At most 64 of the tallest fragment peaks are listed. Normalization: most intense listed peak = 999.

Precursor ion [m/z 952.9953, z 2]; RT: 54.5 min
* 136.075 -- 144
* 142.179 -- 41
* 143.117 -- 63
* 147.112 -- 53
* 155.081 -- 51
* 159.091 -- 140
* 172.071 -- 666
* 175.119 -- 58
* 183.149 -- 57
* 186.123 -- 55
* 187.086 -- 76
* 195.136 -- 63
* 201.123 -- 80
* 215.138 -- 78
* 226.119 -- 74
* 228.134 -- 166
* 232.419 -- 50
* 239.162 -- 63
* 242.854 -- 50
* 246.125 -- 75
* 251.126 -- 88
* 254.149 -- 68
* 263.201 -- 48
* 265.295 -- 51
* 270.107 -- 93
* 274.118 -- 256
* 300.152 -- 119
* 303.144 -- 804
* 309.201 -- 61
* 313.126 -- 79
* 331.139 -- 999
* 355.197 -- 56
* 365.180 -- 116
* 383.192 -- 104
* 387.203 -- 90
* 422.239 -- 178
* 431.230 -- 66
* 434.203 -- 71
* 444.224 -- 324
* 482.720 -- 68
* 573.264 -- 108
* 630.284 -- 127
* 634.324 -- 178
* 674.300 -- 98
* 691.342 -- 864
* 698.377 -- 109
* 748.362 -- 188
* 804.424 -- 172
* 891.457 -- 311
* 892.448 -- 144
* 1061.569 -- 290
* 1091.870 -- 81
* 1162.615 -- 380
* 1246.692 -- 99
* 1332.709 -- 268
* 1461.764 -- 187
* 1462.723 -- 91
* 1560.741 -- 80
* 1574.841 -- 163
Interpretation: (cam)-SWIEGLTGLSIGPDFQK - leaning
Fragment annotation:
* 147.112 = y1
* 155.081 = internal-GP
* 159.091 = Imm-W
* 201.123 = internal-LS
* 215.138 = internal-LT
* 270.107 = internal-GPD
* 300.152 = internal-IEG
* 303.144 = a2
* 313.126 = b2-H2O
* 331.139 = b2
* 355.197 = internal-SIGP
* 383.192 = internal-IGPD
* 422.239 = y3
* 444.224 = b3
* 573.264 = b4
* 630.284 = b5
* 634.324 = y5
* 691.342 = y6
* 804.424 = y7
* 891.457 = y8
* 1061.569 = y10
* 1162.615 = y11
* 1332.709 = y13
* 1461.764 = y14
* 1574.841 = y15

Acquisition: Digestion was done with trypsin. Fragmentation was carried out by HCD.